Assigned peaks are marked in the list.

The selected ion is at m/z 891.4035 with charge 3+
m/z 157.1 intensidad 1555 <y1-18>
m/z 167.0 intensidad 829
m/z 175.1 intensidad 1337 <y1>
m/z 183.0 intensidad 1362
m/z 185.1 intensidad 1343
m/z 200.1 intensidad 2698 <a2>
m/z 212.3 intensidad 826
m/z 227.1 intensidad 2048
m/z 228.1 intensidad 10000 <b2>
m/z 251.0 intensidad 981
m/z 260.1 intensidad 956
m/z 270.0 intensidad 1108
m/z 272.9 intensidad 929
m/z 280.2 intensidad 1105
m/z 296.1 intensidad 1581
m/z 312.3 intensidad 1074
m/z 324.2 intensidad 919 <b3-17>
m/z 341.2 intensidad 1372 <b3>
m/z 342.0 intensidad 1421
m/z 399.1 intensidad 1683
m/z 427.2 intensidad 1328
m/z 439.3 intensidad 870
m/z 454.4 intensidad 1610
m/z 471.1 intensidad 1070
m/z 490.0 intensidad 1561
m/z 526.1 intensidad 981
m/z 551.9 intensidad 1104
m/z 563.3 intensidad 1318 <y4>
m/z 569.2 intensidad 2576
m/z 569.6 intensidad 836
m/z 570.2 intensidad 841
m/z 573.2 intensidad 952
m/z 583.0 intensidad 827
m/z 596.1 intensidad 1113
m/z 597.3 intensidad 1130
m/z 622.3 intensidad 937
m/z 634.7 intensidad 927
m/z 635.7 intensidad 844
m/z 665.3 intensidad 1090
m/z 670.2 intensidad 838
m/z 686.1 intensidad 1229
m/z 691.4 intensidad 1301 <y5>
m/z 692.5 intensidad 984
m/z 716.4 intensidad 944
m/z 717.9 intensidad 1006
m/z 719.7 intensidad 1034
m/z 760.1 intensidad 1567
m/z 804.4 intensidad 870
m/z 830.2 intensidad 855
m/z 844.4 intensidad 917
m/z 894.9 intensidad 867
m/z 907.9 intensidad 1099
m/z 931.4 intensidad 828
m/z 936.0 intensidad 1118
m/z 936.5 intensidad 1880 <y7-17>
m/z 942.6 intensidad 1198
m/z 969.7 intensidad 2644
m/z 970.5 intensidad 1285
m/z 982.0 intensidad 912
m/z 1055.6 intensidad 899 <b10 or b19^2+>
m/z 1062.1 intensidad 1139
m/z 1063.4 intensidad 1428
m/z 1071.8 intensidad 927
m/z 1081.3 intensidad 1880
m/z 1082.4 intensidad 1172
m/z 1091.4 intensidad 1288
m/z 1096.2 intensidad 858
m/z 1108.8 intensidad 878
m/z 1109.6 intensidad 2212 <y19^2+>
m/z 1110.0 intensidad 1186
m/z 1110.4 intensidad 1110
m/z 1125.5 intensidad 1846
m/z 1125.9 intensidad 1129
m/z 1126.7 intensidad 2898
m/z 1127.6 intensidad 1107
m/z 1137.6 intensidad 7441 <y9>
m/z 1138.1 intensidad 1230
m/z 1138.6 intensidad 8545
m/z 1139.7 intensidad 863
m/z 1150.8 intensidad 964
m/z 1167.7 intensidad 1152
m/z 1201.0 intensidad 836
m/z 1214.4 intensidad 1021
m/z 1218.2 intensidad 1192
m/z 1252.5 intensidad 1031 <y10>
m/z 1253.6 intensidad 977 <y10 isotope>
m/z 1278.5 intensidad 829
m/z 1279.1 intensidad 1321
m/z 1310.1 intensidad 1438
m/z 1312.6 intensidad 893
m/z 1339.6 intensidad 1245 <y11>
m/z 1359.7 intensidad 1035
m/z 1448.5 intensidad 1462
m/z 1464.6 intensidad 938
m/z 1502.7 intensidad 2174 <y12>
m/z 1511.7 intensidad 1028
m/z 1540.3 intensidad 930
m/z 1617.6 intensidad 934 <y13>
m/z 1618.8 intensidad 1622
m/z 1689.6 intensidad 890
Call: LNINPEDGMADYSDPSYVKQMER - firm
Modifications: none | Precursor mass error: -0.3 ppm | Matched intensity: 27% | Source protein: Cell division cycle 5-like protein (CDC5L, Q99459) | Location: 448-470 | Taxon: Homo sapiens | Order taken from the database: L1-N2, P5-A10, P15-V18, Q20-E22

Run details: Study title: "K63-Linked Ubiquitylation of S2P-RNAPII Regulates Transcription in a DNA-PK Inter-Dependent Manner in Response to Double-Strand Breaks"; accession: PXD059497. The specimen is from Homo sapiens. Conditions of this sample: strain: U2OS; material: cell lysate immunoprecipitate; treatment: neocarzinostatin; time: 30 min; antibody: S2P-RNAPII; extract: immunoprecipitation, on-bead digestion. The proteins were cleaved with trypsin. Spectra were recorded on Orbitrap Fusion Lumos using HCD fragmentation. Fragment m/z values are accurate only to about 0.5.